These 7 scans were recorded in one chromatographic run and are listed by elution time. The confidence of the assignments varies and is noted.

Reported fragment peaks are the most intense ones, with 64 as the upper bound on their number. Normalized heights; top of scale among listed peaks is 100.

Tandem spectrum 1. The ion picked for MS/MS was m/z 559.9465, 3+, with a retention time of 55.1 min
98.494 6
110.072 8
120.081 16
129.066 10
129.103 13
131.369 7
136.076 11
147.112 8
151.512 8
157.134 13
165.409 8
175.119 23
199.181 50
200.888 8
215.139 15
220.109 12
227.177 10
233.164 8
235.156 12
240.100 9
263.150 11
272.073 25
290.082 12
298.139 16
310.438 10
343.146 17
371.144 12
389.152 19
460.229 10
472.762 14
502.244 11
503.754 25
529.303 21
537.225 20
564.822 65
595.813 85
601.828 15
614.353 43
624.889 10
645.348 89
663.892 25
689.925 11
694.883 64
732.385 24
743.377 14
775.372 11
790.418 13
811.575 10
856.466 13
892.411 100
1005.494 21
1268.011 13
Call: EC[Carbamidomethyl]VVALSVVC[Cysteinyl]RPAR (0.35)
Measured neutral mass: 1676.818 Da
Peak identities:
  175.119 y1
  272.073 b2-H2O
  290.082 b2
  371.144 b3-H2O
  389.152 b3
  503.754 y8++
  595.813 y10++
  645.348 y11++
  694.883 y12++

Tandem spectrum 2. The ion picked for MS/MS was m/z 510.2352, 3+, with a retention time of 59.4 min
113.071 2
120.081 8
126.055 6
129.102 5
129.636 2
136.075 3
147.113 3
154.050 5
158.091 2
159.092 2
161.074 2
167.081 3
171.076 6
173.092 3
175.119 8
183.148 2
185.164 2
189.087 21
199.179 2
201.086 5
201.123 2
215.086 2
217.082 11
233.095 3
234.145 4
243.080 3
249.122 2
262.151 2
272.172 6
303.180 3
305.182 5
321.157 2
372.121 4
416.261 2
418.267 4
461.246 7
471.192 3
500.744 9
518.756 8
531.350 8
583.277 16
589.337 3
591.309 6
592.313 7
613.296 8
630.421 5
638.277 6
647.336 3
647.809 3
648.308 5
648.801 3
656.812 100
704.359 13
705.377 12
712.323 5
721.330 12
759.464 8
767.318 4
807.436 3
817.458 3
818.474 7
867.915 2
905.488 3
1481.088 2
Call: SEFERLEC[Cysteinyl]LQR (0.90)
Monoisotopic mass: 1527.6810 Da | Measured neutral mass: 1527.684 Da | Stretches of unproven order: R5-L6
Peak identities:
  120.081 F immonium
  158.091 y1-NH3
  175.119 y1
  189.087 a2
  217.082 b2
  303.180 y2
  416.261 y3
  518.756 y7++
  583.277 y8++
  638.277 y4
  647.809 y9-H2O++
  648.308 y9-H2O++ isotope
  656.812 y9++
  712.323 y10-H2O++
  721.330 y10++
  767.318 y5

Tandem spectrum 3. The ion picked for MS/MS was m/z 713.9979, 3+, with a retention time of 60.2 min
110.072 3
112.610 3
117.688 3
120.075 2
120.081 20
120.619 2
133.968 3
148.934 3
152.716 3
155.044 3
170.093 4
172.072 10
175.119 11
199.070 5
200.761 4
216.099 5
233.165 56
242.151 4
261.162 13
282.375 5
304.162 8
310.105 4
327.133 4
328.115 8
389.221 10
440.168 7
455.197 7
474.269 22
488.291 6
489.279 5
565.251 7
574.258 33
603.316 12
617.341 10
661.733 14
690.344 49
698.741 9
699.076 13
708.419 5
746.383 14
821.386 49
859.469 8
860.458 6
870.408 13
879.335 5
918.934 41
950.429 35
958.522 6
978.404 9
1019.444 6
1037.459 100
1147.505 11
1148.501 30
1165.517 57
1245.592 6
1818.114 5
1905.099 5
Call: GNMPPMEHDGDVIEQSNIR picked at isotope +1 (0.90)
Monoisotopic mass: 2137.9521 Da | Measured neutral mass: 2138.972 Da (M+1 peak) | Stretches of unproven order: G1-N2, P5-D11, S16-I18
Peak identities:
  110.072 H immonium
  155.044 b2-NH3
  172.072 b2
  175.119 y1
  489.279 y4
  617.341 y5
  746.383 y6
  859.469 y7
  870.408 y15++
  918.934 y16++
  958.522 y8

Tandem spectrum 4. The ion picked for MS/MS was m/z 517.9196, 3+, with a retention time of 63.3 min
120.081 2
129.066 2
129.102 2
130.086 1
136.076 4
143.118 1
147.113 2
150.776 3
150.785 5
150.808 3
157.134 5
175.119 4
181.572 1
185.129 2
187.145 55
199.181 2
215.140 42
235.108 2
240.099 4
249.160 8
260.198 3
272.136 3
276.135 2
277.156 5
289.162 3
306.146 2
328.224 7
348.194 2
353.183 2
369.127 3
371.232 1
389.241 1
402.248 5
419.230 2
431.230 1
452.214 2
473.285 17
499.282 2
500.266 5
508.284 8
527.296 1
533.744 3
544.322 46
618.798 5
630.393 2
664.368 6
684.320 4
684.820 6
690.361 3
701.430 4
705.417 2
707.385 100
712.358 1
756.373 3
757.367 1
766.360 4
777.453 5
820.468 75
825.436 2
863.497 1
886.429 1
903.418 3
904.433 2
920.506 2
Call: ALMGLYHGQVLC[Cysteinyl]K (0.40)
Measured neutral mass: 1550.737 Da
Peak identities:
  129.102 y1-H2O
  130.086 y1-NH3
  136.076 Y immonium
  147.113 y1
  157.134 a2
  185.129 b2
  369.127 y2
  452.214 y7++
  533.744 y8++
  618.798 y10++
  684.320 y11++
  684.820 y11++ isotope
  766.360 y6
  903.418 y7

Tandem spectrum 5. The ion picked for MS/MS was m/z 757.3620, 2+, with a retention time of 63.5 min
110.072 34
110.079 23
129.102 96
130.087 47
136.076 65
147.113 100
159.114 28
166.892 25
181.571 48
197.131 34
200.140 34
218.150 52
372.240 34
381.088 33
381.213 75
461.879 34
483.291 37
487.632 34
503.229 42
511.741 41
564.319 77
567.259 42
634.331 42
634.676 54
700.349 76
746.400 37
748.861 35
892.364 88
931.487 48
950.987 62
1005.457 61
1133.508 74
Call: DC[Cysteinyl]LGRLDLQYAK (0.35)
Measured neutral mass: 1512.709 Da
Peak identities:
  129.102 y1-H2O
  130.087 y1-NH3
  136.076 Y immonium
  147.113 y1
  200.140 y2-H2O
  218.150 y2
  381.213 y3
  503.229 b8++
  567.259 b9++
  892.364 b7
  1005.457 b8
  1133.508 b9

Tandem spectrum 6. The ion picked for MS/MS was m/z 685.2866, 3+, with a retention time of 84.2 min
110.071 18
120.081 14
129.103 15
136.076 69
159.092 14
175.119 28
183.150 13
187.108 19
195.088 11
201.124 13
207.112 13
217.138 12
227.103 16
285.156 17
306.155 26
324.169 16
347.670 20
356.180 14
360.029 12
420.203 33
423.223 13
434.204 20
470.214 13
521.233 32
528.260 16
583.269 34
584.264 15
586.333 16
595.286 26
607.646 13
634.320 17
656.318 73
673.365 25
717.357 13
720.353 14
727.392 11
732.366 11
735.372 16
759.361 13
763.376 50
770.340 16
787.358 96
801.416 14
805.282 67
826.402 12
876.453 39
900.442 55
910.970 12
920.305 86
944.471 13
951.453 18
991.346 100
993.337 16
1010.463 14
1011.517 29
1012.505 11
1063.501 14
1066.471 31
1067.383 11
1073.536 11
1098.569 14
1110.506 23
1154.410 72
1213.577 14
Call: SVHGFQMLYADC[Cysteinyl]YMNR (0.90)
Monoisotopic mass: 2052.8314 Da | Measured neutral mass: 2052.838 Da | Stretches of unproven order: S1-V2, G4-F5, M14-N15
Peak identities:
  110.071 H immonium
  120.081 F immonium
  136.076 Y immonium
  175.119 y1
  187.108 b2
  195.088 int HG
  306.155 b3-H2O
  324.169 b3
  420.203 y3
  470.214 int HGFQ
  528.260 b5
  583.269 y4
  656.318 b6
  759.361 a7
  787.358 b7
  805.282 y5
  900.442 b8
  920.305 y6
  991.346 y7
  1063.501 b9
  1154.410 y8

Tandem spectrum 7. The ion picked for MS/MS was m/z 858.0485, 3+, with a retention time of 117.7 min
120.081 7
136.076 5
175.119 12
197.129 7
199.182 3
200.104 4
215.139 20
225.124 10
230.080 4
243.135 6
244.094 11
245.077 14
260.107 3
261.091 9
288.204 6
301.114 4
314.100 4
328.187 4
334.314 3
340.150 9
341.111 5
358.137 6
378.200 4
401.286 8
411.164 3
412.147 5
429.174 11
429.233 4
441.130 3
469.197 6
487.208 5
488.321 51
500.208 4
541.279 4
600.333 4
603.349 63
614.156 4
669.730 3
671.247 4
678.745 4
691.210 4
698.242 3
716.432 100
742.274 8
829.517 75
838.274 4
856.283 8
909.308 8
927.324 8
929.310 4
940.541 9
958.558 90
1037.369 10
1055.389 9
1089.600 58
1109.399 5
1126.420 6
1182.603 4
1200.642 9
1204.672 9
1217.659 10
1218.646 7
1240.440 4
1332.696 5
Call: ELDEC[Cysteinyl]FAQANDQMEILDSLIR (0.90)
Monoisotopic mass: 2571.1291 Da | Measured neutral mass: 2571.124 Da | Stretches of unproven order: E1-L2, D3-E4, C5-F6
Peak identities:
  120.081 F immonium
  175.119 y1
  200.104 int AQ
  215.139 a2
  225.124 b2-H2O
  230.080 int ND
  243.135 b2
  244.094 int DQ
  245.077 int DE
  260.107 int QM
  261.091 int ME
  288.204 y2
  301.114 int AND
  340.150 b3-H2O
  358.137 int NDQ
  401.286 y3
  429.174 int QAND
  429.233 int ILDS
  441.130 int C[Cysteinyl]FA
  469.197 b4-H2O
  487.208 b4
  488.321 y4
  600.333 y10-H2O++
  603.349 y5
  614.156 int DEC[Cysteinyl]F
  691.210 b5-H2O
  716.432 y6
  829.517 y7
  838.274 b6-H2O
  856.283 b6
  909.308 b7-H2O
  927.324 b7
  940.541 y8-H2O
  958.558 y8
  1037.369 b8-H2O
  1055.389 b8
  1089.600 y9
  1109.399 b9-NH3
  1126.420 b9
  1200.642 y10-NH3
  1217.659 y10
  1332.696 y11

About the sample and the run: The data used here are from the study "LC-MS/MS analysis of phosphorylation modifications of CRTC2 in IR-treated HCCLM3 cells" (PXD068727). Organism(s): Homo sapiens. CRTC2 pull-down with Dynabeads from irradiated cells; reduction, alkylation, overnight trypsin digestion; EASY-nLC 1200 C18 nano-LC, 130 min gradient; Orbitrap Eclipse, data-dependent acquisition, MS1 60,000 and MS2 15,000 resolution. Sample details: strain: HCCLM3; material: cells; treatment: ionizing irradiation; extract: CRTC2 pull-down, tryptic digest. The peptides result from digestion with trypsin. These are HCD spectra acquired on Orbitrap Eclipse.